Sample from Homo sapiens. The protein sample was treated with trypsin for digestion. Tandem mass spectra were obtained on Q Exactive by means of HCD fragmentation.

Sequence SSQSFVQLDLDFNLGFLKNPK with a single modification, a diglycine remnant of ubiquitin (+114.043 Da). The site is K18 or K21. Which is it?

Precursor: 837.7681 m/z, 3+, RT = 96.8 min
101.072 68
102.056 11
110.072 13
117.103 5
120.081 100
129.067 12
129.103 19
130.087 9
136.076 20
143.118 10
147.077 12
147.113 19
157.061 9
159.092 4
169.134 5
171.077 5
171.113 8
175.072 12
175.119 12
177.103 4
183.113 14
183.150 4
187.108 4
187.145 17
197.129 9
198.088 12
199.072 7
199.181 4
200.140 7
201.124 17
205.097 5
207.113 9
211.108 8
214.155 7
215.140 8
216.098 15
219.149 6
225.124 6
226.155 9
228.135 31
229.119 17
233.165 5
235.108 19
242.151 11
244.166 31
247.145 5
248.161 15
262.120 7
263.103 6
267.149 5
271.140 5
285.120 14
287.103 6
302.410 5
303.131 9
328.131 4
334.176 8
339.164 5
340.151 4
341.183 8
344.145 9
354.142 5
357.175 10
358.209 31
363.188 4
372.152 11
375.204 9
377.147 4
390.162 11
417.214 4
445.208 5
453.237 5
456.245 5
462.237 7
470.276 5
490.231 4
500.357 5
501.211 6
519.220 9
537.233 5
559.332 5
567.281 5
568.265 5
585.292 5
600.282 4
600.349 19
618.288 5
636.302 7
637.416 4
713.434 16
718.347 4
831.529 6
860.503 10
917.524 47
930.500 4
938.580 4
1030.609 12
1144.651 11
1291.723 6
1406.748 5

The modification lies on K18, hence SSQSFVQLDLDFNLGFLK(+114.04)NPK. The site that agrees with y1 at 147.113 and y2 at 244.166 is K18 and not K21.

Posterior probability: 0.99
Identified fragments: [(101.07, "imm. Q"), (120.08, "imm. F"), (129.10, "y1-H2O"), (130.09, "y1-NH3"), (147.08, "a2"), (147.11, "y1"), (157.06, "b2-H2O"), (175.07, "b2"), (226.16, "y2-H2O"), (244.17, "y2"), (285.12, "b3-H2O"), (303.13, "b3"), (334.18, "SFV internal"), (341.18, "y3-NH3"), (344.15, "DLD internal"), (357.18, "QLD internal"), (358.21, "y3"), (372.15, "b4-H2O"), (375.20, "FVQ internal"), (377.15, "DFN internal"), (390.16, "b4"), (456.25, "VQLD internal"), (462.24, "QSFV internal"), (470.28, "LK(+114.04)N internal"), (490.23, "LDFN internal"), (519.22, "b5-H2O"), (537.23, "b5"), (600.35, "y4"), (618.29, "b6-H2O"), (636.30, "b6"), (713.43, "y5"), (860.50, "y6"), (917.52, "y7"), (1030.61, "y8"), (1144.65, "y9"), (1291.72, "y10"), (1406.75, "y11")]